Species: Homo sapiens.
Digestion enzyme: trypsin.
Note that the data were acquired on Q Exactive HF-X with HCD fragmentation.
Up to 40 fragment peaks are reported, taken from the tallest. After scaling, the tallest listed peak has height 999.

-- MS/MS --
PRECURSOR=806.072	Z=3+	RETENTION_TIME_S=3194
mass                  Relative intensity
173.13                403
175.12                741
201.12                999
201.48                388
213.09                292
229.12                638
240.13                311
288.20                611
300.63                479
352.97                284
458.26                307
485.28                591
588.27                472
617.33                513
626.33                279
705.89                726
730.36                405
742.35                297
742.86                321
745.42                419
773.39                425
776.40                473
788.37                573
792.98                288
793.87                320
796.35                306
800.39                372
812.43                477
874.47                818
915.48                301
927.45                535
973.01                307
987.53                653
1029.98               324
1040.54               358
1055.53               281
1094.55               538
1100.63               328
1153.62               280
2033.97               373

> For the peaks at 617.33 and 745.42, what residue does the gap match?
The observed gap, 128.09, agrees with the residue mass of lysine (K), 128.09.

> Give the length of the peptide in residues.
Length: 20 residues.

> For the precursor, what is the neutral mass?
2415.194 Da, calculated as (m/z − 1.00728) × 3.

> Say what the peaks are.
175.12 (y1+); 201.12 (a2+); 229.12 (b2+); 288.20 (y2+); 617.33 (y5+); 745.42 (y6+); 800.39 (parent-NH3+++); 874.47 (y7+); 915.48 (y15++); 973.01 (y16++); 1094.55 (y18++); 1100.63 (y9+)

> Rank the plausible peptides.
VENEDMNKDQILLEKEAELR (very strong)

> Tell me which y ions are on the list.
y1, y2, y5, y6, y7, y9, y15, y16 and y18.

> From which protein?
Septin-2 (SEPTIN2, Q15019), residues 311 to 330.

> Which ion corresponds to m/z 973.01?
m/z 973.01, ion y16++, the last 16 residues (DMNKDQILLEKEAELR), charge 2+.